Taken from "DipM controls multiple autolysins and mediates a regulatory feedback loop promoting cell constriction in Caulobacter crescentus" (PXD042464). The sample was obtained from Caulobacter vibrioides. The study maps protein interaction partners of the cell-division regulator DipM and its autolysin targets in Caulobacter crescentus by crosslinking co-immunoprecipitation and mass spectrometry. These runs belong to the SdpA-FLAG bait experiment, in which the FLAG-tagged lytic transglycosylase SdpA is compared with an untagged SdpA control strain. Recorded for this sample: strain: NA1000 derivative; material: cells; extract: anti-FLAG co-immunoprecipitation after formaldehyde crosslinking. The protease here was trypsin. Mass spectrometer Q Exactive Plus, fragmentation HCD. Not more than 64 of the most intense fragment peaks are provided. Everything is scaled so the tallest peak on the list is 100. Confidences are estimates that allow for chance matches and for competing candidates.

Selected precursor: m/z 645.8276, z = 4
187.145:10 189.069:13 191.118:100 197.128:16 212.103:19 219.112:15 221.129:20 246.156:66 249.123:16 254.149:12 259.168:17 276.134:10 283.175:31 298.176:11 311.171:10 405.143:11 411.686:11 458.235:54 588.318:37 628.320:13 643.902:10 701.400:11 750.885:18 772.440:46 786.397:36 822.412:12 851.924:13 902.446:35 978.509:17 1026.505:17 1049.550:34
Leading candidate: AFGGPVTFTMAGSGHIAGVINHPDAR, fairly high
Formula: C114H174N34O33S | Precursor error: +4.2 ppm | Share of listed intensity explained: 72% | Bond coverage: 12 of 25 | Organism: Caulobacter vibrioides
Peak labels: 246.156 (y2); 458.235 (y4); 822.412 (y7); 978.509 (y9); 1049.550 (y10); 750.885 (y15²⁺); 786.397 (y16²⁺); 851.924 (y17²⁺); 902.446 (y18²⁺); 1026.505 (y20²⁺); 219.112 (b2); 276.134 (b3); 191.118 (a2); 197.128 (internal PV); 212.103 (internal GGP); 221.129 (internal TF-CO); 249.123 (internal TF); 254.149 (internal GPV); 298.176 (internal PVT); 311.171 (internal GGPV)